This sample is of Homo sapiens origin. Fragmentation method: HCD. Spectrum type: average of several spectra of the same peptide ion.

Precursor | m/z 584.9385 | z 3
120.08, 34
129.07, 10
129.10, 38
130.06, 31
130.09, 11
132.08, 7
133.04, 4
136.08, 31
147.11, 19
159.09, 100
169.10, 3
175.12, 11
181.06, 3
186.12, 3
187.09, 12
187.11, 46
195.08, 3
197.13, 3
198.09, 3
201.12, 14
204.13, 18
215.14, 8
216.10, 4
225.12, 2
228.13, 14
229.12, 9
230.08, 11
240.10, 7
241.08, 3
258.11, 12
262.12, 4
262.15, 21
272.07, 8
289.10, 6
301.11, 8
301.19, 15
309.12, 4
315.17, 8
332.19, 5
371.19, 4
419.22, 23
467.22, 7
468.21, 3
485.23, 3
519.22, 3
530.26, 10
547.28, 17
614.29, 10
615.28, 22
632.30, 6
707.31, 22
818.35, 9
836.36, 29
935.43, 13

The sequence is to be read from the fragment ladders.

The precursor ion at m/z 584.9385 carries charge 3+, so its neutral mass is 1751.794 Da.

The y series goes from the C-terminus, and its starting value is water plus a proton (19.018):
y1 147.11: +128.09 = K
y2 204.13: +57.02 = G
y3 332.19: +128.06 = Q
y4 419.22: +87.03 = S
y5 547.28: +128.06 = Q
y? 707.31: +160.03 = perhaps C + G (order unknown)
y? 836.36: +129.05 = E
y? 935.43: +99.07 = V
Subtracting the last y ion from MH+: 817.37 = a gap (residues unknown)

With a proton (1.007) as the starting point, the b ladder from the N-terminus reads:
b2 258.11: +257.10 = perhaps A + W, or E + Q (order unknown)
b3 371.19: +113.08 = L/I
b4 485.23: +114.04 = N
b5 632.30: +147.07 = F

Joining the ladders at b 632.30 and y 935.43: 186.08 = W

Reading, N- to C-terminus: (257.10 Da)LNFWVE(160.03 Da)QSQGK (unresolved stretches are given as masses). Any L could be I.

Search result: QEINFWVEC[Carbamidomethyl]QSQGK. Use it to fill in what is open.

257.10 = QE (calculated 257.101)
160.03 = C[Carbamidomethyl] (calculated 160.031)
Total: 1751.794 Da calculated, 1751.794 Da from the precursor.

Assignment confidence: 0.99
Annotation:
120.08,immonium F
129.10,y1-H2O+
130.09,y1-NH3+
133.04,immonium C(cam)
147.11,y1+
159.09,immonium W
186.12,y2-H2O+
187.11,y2-NH3+
198.09,int. QS-H2O
201.12,int. VE-CO
204.13,y2+
216.10,int. QS
228.13,int. IN
229.12,int. VE
240.10,b2-H2O+
241.08,b2-NH3+
258.11,b2+
262.12,int. NF
289.10,int. C[Carbamidomethyl]Q
315.17,y3-NH3+
332.19,y3+
371.19,b3+
419.22,y4+
467.22,b4-H2O+
485.23,b4+
530.26,y5-NH3+
547.28,y5+
614.29,b5-H2O+
615.28,b5-NH3+
632.30,b5+
707.31,y6+
836.36,y7+
935.43,y8+